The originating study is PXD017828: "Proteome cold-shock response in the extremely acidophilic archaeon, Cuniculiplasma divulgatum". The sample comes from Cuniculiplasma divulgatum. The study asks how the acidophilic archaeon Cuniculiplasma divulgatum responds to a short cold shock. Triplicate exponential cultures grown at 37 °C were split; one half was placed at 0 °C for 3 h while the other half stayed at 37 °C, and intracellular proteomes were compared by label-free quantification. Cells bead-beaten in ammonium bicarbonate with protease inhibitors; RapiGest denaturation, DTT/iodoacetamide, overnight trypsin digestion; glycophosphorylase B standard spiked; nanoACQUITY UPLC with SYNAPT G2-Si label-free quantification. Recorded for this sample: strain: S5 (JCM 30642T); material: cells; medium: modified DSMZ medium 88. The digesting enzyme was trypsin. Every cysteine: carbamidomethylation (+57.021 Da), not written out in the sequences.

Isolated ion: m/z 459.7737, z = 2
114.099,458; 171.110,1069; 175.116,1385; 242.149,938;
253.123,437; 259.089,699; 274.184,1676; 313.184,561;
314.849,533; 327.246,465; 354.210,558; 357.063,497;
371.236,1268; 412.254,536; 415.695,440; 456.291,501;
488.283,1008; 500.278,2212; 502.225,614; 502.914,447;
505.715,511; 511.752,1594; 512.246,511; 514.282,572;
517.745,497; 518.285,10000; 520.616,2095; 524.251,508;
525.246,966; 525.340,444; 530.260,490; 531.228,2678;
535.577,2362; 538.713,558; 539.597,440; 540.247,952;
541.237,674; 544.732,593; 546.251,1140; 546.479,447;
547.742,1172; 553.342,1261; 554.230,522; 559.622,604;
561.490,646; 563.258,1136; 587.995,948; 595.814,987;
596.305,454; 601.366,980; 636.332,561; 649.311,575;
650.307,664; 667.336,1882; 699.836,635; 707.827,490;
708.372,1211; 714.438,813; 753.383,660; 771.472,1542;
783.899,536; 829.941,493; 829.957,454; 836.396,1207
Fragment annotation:
- y1 +R, 175.116
- y2 +V, 274.184
- y4 +VD, 488.283
- y5 +I, 601.366
- y6 +L, 714.438
- y7 +G, 771.472
Candidate: FGLIVDVR
Posterior probability: 90%
Formula: C43H71N11O11; Calculated mass: 917.5335 Da; Explained intensity: 11%; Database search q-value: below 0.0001; Neutral mass: 917.533 Da; Stretches of unproven order: V5-D6